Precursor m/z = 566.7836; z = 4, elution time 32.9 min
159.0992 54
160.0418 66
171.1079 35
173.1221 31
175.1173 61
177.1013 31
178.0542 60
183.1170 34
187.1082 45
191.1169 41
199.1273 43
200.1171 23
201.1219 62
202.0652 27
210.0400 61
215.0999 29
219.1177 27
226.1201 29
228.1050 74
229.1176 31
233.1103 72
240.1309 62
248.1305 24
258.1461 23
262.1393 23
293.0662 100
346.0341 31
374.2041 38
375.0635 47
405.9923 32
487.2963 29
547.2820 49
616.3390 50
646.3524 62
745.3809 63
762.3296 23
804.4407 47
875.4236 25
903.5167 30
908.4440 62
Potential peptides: no peptide assigned

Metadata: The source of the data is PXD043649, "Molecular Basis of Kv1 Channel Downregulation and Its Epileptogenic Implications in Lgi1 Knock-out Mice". This one is from Mus musculus. Conditions of this sample: extract: anti-Kv1.2 immunoprecipitate (CHAPS-solubilised). The peptides result from digestion with trypsin. Recorded on Q Exactive.